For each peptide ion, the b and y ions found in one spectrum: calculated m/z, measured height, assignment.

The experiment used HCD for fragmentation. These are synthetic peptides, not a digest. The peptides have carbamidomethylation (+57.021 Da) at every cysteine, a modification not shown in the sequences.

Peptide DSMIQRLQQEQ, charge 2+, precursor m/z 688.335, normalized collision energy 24
{"mz": 147.076, "int": 100} (y1);
{"mz": 203.066, "int": 8} (b2);
{"mz": 276.119, "int": 20} (y2);
{"mz": 334.107, "int": 24} (b3);
{"mz": 404.178, "int": 25} (y3);
{"mz": 447.191, "int": 19} (b4);
{"mz": 486.750, "int": 3} (b8(2+));
{"mz": 521.786, "int": 9} (y8(2+));
{"mz": 532.236, "int": 12} (y4);
{"mz": 550.779, "int": 11} (b9(2+));
{"mz": 575.249, "int": 4} (b5);
{"mz": 587.306, "int": 9} (y9(2+));
{"mz": 615.301, "int": 25} (b10(2+));
{"mz": 645.320, "int": 7} (y5);
{"mz": 731.350, "int": 13} (b6);
{"mz": 801.421, "int": 17} (y6);
{"mz": 844.435, "int": 25} (b7);
{"mz": 929.480, "int": 28} (y7);
{"mz": 972.493, "int": 43} (b8);
{"mz": 1042.564, "int": 19} (y8);
{"mz": 1100.552, "int": 31} (b9);
{"mz": 1173.604, "int": 1} (y9);
{"mz": 1229.594, "int": 44} (b10)

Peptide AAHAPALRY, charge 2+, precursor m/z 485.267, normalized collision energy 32
{"mz": 143.081, "int": 1} (b2);
{"mz": 182.081, "int": 4} (y1);
{"mz": 280.140, "int": 52} (b3);
{"mz": 338.182, "int": 1} (y2);
{"mz": 351.178, "int": 13} (b4);
{"mz": 414.230, "int": 22} (y7(2+));
{"mz": 449.748, "int": 3} (y8(2+));
{"mz": 451.266, "int": 1} (y3);
{"mz": 522.303, "int": 2} (y4);
{"mz": 619.356, "int": 100} (y5);
{"mz": 690.393, "int": 54} (y6);
{"mz": 827.452, "int": 5} (y7)

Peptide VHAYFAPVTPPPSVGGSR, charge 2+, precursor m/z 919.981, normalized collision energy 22
{"mz": 175.119, "int": 1} (y1);
{"mz": 237.135, "int": 15} (b2);
{"mz": 308.172, "int": 19} (b3);
{"mz": 376.194, "int": 5} (y4);
{"mz": 471.235, "int": 17} (b4);
{"mz": 618.303, "int": 27} (b5);
{"mz": 659.347, "int": 1} (y7);
{"mz": 689.341, "int": 100} (b6);
{"mz": 756.400, "int": 4} (y8);
{"mz": 786.393, "int": 1} (b7);
{"mz": 801.917, "int": 4} (y16(2+));
{"mz": 853.453, "int": 57} (y9);
{"mz": 870.447, "int": 4} (y17(2+));
{"mz": 885.462, "int": 13} (b8);
{"mz": 954.500, "int": 16} (y10);
{"mz": 986.509, "int": 32} (b9);
{"mz": 1053.569, "int": 2} (y11);
{"mz": 1150.621, "int": 98} (y12);
{"mz": 1221.659, "int": 23} (y13);
{"mz": 1368.727, "int": 14} (y14);
{"mz": 1463.768, "int": 1} (b14);
{"mz": 1531.790, "int": 7} (y15);
{"mz": 1602.828, "int": 9} (y16)

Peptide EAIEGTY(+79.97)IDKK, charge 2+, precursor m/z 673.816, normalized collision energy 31
{"mz": 147.113, "int": 10} (y1);
{"mz": 201.087, "int": 62} (b2);
{"mz": 275.208, "int": 35} (y2);
{"mz": 314.171, "int": 18} (b3);
{"mz": 390.235, "int": 11} (y3);
{"mz": 424.202, "int": 2} (y6(2+));
{"mz": 443.214, "int": 4} (b4);
{"mz": 452.712, "int": 11} (y7(2+));
{"mz": 503.319, "int": 8} (y4);
{"mz": 517.234, "int": 16} (y8(2+));
{"mz": 573.776, "int": 26} (y9(2+));
{"mz": 609.294, "int": 7} (y10(2+));
{"mz": 746.348, "int": 15} (y5);
{"mz": 847.396, "int": 15} (y6);
{"mz": 904.418, "int": 100} (y7);
{"mz": 1033.460, "int": 49} (y8);
{"mz": 1146.544, "int": 12} (y9)

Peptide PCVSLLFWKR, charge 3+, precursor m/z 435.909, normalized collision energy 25
{"mz": 175.119, "int": 48} (y1);
{"mz": 245.150, "int": 6} (y3(2+));
{"mz": 258.091, "int": 22} (b2);
{"mz": 303.214, "int": 16} (y2);
{"mz": 318.684, "int": 35} (y4(2+));
{"mz": 357.159, "int": 14} (b3);
{"mz": 375.227, "int": 9} (y5(2+));
{"mz": 444.191, "int": 17} (b4);
{"mz": 475.285, "int": 16} (y7(2+));
{"mz": 489.293, "int": 61} (y3);
{"mz": 524.819, "int": 25} (y8(2+));
{"mz": 557.275, "int": 40} (b5);
{"mz": 604.834, "int": 63} (y9(2+));
{"mz": 636.362, "int": 100} (y4);
{"mz": 670.359, "int": 23} (b6);
{"mz": 749.446, "int": 20} (y5);
{"mz": 862.530, "int": 7} (y6);
{"mz": 949.562, "int": 15} (y7)

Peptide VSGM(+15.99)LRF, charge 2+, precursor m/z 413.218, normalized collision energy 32
{"mz": 166.086, "int": 6} (y1);
{"mz": 187.108, "int": 12} (b2);
{"mz": 322.187, "int": 6} (y2);
{"mz": 435.271, "int": 12} (y3);
{"mz": 582.307, "int": 6} (y4);
{"mz": 639.328, "int": 45} (y5);
{"mz": 726.360, "int": 100} (y6)

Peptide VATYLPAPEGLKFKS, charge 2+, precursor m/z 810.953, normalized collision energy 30
{"mz": 171.113, "int": 7} (b2);
{"mz": 234.145, "int": 4} (y2);
{"mz": 272.160, "int": 15} (b3);
{"mz": 381.213, "int": 2} (y3);
{"mz": 435.224, "int": 9} (b4);
{"mz": 453.258, "int": 5} (y8(2+));
{"mz": 509.308, "int": 6} (y4);
{"mz": 537.303, "int": 10} (y10(2+));
{"mz": 548.308, "int": 7} (b5);
{"mz": 593.845, "int": 4} (y11(2+));
{"mz": 675.377, "int": 4} (y12(2+));
{"mz": 679.414, "int": 5} (y6);
{"mz": 694.385, "int": 1} (b13(2+));
{"mz": 725.901, "int": 1} (y13(2+));
{"mz": 905.509, "int": 24} (y8);
{"mz": 976.546, "int": 6} (y9);
{"mz": 1073.599, "int": 100} (y10);
{"mz": 1186.683, "int": 12} (y11);
{"mz": 1349.746, "int": 4} (y12);
{"mz": 1450.794, "int": 1} (y13)